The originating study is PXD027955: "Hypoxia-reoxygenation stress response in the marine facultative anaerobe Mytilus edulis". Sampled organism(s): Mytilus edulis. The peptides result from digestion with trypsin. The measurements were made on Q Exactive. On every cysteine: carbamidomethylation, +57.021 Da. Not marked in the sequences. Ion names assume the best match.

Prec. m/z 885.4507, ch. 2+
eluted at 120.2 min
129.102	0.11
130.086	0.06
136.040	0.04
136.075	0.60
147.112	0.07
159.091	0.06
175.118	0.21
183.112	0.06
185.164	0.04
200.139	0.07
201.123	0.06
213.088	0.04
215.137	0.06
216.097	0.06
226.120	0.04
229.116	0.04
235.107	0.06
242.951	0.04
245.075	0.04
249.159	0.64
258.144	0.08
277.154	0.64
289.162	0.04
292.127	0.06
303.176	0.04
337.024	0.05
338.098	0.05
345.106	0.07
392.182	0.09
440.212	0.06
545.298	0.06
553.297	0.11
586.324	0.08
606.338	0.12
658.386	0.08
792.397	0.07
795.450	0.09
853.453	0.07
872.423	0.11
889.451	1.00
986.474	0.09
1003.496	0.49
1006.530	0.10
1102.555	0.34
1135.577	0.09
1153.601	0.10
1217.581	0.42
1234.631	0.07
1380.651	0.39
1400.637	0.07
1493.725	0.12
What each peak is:
imm(Y): 136.075
y(1): 175.118
a(2): 249.159
b(2): 277.154
int LYD: 392.182
b(4): 553.297
y(5): 606.338
y(7): 792.397
y(8)-NH3: 872.423
y(8): 889.451
y(9)-NH3: 986.474
y(9): 1003.496
y(10): 1102.555
y(11): 1217.581
y(12): 1380.651
y(13): 1493.725
Possible identities:
1. YLLYDVNPGEGFNLR (prob. 0.99)
Elemental formula: C82H120N20O24
Bond coverage: 9 of 14
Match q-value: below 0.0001
Neutral mass: 1768.887 Da
Stretches of unproven order: Y1-L2, G9-E10, G11-L14